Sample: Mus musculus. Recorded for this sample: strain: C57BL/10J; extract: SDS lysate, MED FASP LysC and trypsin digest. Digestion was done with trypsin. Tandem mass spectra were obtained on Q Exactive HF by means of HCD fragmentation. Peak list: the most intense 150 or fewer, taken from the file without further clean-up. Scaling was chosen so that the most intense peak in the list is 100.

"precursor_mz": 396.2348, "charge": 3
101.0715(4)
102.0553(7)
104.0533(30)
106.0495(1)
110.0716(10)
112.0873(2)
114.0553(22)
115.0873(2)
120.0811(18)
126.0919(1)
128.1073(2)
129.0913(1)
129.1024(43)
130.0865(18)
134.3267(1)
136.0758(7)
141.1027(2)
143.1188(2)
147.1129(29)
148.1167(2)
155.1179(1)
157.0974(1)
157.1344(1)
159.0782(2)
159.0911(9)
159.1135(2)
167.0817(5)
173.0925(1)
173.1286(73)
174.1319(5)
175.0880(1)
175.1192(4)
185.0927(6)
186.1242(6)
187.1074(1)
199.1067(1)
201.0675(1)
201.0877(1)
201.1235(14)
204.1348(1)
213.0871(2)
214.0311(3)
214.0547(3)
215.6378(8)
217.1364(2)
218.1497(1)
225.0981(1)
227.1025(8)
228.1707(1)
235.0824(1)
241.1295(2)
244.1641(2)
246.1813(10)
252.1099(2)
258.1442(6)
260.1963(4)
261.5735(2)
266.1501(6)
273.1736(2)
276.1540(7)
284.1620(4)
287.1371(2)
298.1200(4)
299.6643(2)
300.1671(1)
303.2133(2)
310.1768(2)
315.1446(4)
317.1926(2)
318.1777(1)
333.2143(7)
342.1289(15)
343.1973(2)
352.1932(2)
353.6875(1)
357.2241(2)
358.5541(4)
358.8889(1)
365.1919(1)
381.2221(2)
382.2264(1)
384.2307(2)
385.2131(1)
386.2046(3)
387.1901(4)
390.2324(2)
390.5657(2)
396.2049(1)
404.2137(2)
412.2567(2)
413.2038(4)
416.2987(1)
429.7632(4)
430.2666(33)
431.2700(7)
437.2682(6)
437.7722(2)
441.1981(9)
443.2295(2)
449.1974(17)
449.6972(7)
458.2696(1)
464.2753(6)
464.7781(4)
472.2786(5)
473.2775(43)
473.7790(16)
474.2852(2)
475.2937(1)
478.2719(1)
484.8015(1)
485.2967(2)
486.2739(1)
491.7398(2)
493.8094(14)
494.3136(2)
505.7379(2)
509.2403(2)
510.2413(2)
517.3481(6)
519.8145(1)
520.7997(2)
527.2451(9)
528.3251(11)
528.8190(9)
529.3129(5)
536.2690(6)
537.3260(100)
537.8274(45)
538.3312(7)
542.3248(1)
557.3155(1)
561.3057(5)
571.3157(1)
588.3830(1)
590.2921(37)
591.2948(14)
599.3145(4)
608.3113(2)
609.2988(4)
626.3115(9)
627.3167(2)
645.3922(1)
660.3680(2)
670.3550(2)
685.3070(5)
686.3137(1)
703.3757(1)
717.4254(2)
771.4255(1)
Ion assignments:
| m/z | ion |
|---|---|
| 147.1129 | y1 |
| 303.2133 | y2 |
| 416.2987 | y3 |
| 517.3481 | y4 |
| 588.3830 | y5 |
| 717.4254 | y6 |
| 437.2682 | y7(2+) |
| 493.8094 | y8(2+) |
| 537.3260 | y9(2+) |
| 358.5541 | y9(3+) |
| 114.0553 | b1 |
| 201.0877 | b2 |
| 599.3145 | b5 |
| 670.3550 | b6 |
| 386.2046 | b7(2+) |
| 520.7997 | b9(2+) |
| 129.1024 | y1-18 |
| 130.0865 | y1-17 |
| 484.8015 | y8-18(2+) |
| 485.2967 | y8-17(2+) |
| 528.3251 | y9-18(2+) |
| 528.8190 | y9-17(2+) |
| 173.0925 | a2 |
| 390.2324 | precursor-18(3+) |
| 357.2241 | internal SLR |
| 102.0553 | imm. E |
| 112.0873 | imm. R-17 |
| 148.1167 | y1 isotope |
| 358.8889 | y9(3+) isotope |
| 390.5657 | precursor-18(3+) isotope |
| 437.7722 | y7(2+) isotope |
| 494.3136 | y8(2+) isotope |
| 537.8274 | y9(2+) isotope |
| 538.3312 | y9(2+) 2nd isotope |
Rank 1: [Acetyl]-ASLREATLRK, 0.99
Mods: acetylation on the N-terminus
Mass error: -0.3 ppm
From protein: Fucose-1-phosphate guanylyltransferase (Fpgt, G5E8F4)
Protein positions: 2-11
Taxon: Mus musculus
Likely also present: GKPEDVMPSVK [z=3] - b2 186.1242, y2 246.1813, y3 333.2143, y4 430.2666, b5 527.2451, y5 561.3057, b6 626.3115